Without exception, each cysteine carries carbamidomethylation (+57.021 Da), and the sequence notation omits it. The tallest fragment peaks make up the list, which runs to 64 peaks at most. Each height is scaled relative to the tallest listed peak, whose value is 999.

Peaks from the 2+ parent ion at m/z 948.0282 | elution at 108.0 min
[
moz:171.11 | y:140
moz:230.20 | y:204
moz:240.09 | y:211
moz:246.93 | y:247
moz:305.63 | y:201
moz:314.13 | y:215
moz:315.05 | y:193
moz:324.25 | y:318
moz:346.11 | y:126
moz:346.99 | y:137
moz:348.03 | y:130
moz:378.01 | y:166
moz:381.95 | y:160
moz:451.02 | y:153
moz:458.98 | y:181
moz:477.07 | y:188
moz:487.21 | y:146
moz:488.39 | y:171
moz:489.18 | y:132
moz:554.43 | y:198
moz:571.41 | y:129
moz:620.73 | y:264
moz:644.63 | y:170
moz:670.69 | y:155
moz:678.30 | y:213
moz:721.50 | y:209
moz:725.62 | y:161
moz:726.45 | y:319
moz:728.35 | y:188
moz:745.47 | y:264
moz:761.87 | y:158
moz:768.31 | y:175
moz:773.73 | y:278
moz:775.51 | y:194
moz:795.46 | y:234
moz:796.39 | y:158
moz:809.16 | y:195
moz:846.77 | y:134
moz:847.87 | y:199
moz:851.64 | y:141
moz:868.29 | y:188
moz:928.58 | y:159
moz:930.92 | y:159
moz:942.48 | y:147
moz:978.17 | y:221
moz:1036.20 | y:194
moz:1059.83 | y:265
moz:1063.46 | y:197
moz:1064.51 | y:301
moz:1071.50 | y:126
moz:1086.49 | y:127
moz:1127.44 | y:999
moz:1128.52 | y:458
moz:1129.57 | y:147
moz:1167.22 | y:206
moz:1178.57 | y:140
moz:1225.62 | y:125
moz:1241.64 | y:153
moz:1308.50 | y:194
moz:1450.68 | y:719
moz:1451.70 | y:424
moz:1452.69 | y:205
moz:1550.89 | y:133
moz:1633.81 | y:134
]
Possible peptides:
- DMVVPLLPQEFQPLIR (fairly high, 90%)
PTMs: none; Theoretical neutral mass: 1894.0386 Da; Error: +1.7 ppm; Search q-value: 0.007; From protein: Poly(3-hydroxyalkanoate) polymerase subunit PhaE (phaE, D6GU10); Location: 160-175
Identified fragments: 1127.44 is y9 | 620.73 is y10²⁺ | 1450.68 is y12 | 775.51 is y13²⁺ | 246.93 is b2 | 346.11 is b3 | 768.31 is b7 | 1128.52 is y9 M+1 | 1451.70 is y12 M+1

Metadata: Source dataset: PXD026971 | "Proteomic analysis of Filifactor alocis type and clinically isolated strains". Sampled organism(s): Filifactor alocis. Sample conditions: material: cells; medium: fastidious anaerobe agar; time: 3 days; extract: tryptic digest (PreOmics iST). Proteolytic enzyme: trypsin. For these measurements the instrument was Orbitrap Fusion and fragmentation was done by HCD. Low-resolution MS/MS; allow 0.5 m/z on fragment masses.